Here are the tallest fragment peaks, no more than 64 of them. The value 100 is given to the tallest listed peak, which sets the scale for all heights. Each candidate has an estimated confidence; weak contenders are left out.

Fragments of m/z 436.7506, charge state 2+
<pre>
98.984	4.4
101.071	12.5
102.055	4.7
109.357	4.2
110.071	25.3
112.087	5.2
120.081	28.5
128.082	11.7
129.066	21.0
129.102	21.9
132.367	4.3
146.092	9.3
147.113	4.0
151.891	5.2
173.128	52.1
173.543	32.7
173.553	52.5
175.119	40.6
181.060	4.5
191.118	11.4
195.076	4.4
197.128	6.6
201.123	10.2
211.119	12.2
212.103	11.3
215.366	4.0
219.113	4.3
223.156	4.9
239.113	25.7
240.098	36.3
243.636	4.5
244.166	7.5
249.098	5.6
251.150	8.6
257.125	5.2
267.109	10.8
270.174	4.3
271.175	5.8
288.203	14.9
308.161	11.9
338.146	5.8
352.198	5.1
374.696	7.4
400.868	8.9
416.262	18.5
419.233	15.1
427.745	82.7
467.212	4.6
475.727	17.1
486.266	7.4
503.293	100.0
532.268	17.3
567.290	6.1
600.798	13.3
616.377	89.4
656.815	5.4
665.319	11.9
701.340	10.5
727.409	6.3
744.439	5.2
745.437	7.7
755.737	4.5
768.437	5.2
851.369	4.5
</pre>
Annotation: 175.119 is y1; 288.203 is y2; 416.262 is y3; 503.293 is y4; 616.377 is y5; 744.439 is y6; 257.125 is b2; 271.175 is y2-NH3; 486.266 is y4-NH3; 243.636 is y4-NH3 2+; 727.409 is y6-NH3; 239.113 is b2-H2O; 240.098 is b2-NH3; 352.198 is b3-H2O; 567.290 is b5-H2O; 101.071 is a1; 427.745 is precursor-H2O 2+; 173.128 is int(IS-CO); 201.123 is int(IS); 112.087 is immonium R-NH3
Possible sequences:
1. QQISQLR (99%)
Molecular formula: C36H65N13O12
Error: -1.1 ppm
Backbone bonds with an ion: 6 of 6
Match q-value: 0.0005
Protein: Antiviral innate immune response effector IFIT1 (Ifit1, Q64282)
Residues: 288-294
Organism: Mus musculus
Measured neutral mass: 871.487 Da
Order not shown by the fragments: none

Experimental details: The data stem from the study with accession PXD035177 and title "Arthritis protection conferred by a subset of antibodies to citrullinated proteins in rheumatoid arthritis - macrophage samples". Species: Mus musculus. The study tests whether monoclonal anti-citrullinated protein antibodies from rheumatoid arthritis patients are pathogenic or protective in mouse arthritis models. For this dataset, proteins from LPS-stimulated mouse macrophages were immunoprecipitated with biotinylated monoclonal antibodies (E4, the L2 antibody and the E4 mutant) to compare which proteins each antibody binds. Experimental condition: material: macrophage protein extract; treatment: LPS stimulation overnight; dose: 500 ng/ml LPS; extract: immunoprecipitation with biotinylated monoclonal antibody. The proteins were cleaved with trypsin. The instrument in this experiment was Orbitrap Fusion Lumos; ions were fragmented by HCD.